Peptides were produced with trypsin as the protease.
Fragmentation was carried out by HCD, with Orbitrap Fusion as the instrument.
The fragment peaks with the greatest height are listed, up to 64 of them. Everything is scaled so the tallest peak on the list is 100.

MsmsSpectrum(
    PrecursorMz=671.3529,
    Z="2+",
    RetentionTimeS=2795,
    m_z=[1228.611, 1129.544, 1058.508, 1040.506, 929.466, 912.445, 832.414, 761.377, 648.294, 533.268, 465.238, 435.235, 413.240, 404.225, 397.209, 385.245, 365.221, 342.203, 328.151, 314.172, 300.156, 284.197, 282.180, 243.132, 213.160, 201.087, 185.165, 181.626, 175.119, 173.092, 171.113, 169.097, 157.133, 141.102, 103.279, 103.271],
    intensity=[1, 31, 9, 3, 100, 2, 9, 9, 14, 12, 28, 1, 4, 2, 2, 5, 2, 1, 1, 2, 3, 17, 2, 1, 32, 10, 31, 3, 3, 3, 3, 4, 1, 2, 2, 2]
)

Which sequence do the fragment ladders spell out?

Taking the precursor at m/z 671.3529 with its charge of 2+, we get a neutral mass of 1340.691 Da.

y series (read from the C-terminus; start 19.018, water plus a proton):
y1 175.119: +156.101 = R
y3 404.225: +229.106 = a gap that could be Q + T
y4 533.268: +129.043 = E
y5 648.294: +115.026 = D
y6 761.377: +113.083 = L/I
y7 832.414: +71.037 = A
y8 929.466: +97.052 = P
y9 1058.508: +129.042 = E
y10 1129.544: +71.036 = A
y11 1228.611: +99.067 = V
From the last y ion up to MH+: 113.09 = L/I

We read the b series from the N-terminus, starting from a proton (1.007):
b2 213.160: +212.153 = a gap that could be L/I + V
b3 284.197: +71.037 = A
b4 413.240: +129.043 = E

Partial sequence: LVAEPALDE<229.106>R. L = Leu or Ile.

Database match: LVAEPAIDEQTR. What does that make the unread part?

229.106 = QT (calculated 229.106)
Whole peptide: calculated 1340.694 Da, measured 1340.691.

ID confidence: confident
Identified fragments:
* 141.10 = int. PA-CO
* 169.10 = int. PA
* 171.11 = int. VA
* 173.09 = int. AE-CO
* 175.12 = y1
* 185.17 = a2
* 201.09 = int. AE
* 213.16 = b2
* 282.18 = int. PAI
* 284.20 = b3
* 300.16 = int. VAE
* 385.25 = a4
* 397.21 = int. VAEP
* 404.23 = y3
* 413.24 = b4
* 465.24 = y8(2+)
* 533.27 = y4
* 648.29 = y5
* 761.38 = y6
* 832.41 = y7
* 912.45 = y8-NH3
* 929.47 = y8
* 1040.51 = y9-H2O
* 1058.51 = y9
* 1129.54 = y10
* 1228.61 = y11